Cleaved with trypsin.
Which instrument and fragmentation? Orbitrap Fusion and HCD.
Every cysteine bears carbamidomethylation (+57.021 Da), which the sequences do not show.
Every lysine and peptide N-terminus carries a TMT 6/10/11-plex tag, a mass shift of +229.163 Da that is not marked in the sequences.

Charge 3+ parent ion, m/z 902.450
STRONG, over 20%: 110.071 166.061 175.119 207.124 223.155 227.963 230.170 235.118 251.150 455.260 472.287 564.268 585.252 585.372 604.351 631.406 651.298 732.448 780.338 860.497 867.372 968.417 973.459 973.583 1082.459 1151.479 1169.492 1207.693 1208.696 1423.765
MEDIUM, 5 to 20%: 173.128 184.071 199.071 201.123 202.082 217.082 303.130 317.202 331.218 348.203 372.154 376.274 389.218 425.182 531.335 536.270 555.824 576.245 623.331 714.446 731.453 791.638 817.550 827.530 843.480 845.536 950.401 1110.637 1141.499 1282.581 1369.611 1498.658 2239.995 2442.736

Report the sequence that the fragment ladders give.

The precursor, m/z 902.450 with charge state 3+, has neutral mass 2704.328 Da.

Take water plus a proton (19.018) as the start and read the y series from the C-terminus:
y1 175.119: +156.101 = R
y? 472.287: +297.168 = a gap (residues unknown)
y? 585.372: +113.085 = L/I
y? 860.497: +275.125 = a gap consistent with F + Q
y? 973.583: +113.086 = L/I
y? 1110.637: +137.054 = H
y? 1207.693: +97.056 = P
y? 1423.765: +216.072 = a gap consistent with D + T, or E + S
Intact peptide (MH+) less the final y ion: 1281.57 = a gap (residues unknown)

b ions: N-terminus first, starting mass one proton (1.007):
b1 317.202: +316.195 = S with the terminal +229.16
b3 564.268: +247.066 = a gap consistent with C(+57.02) + S
b4 651.298: +87.030 = S
b5 780.338: +129.040 = E
b6 867.372: +87.034 = S
b7 968.417: +101.045 = T
b8 1082.459: +114.042 = N
b9 1169.492: +87.033 = S
b10 1282.581: +113.089 = L/I
b11 1369.611: +87.030 = S
b12 1498.658: +129.047 = E

Putting the steps together: S[247.066]SESTNSLSEPHL[275.125]L[297.168]R. This is not a full sequence. Any L could be I.

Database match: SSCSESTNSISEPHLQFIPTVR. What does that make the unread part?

The gap of 247.066 is SC(+57.02), calculated 247.063.
The gap of 275.125 is QF, calculated 275.127.
The gap of 297.168 is PTV, calculated 297.169.
Total: 2704.333 Da calculated, 2704.328 Da from the precursor.

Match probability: 99%
Fragment ions: {"860.497": "y7", "235.118": "int PH", "780.338": "b5", "1208.696": "y10 isotope", "973.583": "y8", "175.119": "y1", "472.287": "y4", "230.170": "intact tag", "1207.693": "y10", "207.124": "int PH-CO", "110.071": "imm(H)", "867.372": "b6", "651.298": "b4", "1082.459": "b8", "1169.492": "b9", "968.417": "b7", "455.260": "y4-NH3", "1151.479": "b9-H2O", "1423.765": "y12", "585.372": "y5", "564.268": "b3", "251.150": "int HL", "223.155": "int HL-CO", "604.351": "y10 2+", "1110.637": "y9", "1498.658": "b12", "348.203": "int PHL", "217.082": "int SE", "1141.499": "a9", "317.202": "b1", "389.218": "int LQF", "173.128": "int SI-CO", "623.331": "int PHLQF", "303.130": "int STN", "950.401": "b7-H2O", "1369.611": "b11", "555.824": "y9 2+", "536.270": "a3", "201.123": "int SI", "1282.581": "b10", "199.071": "int SE-H2O", "843.480": "y7-NH3", "184.071": "int NS-H2O", "202.082": "int NS"}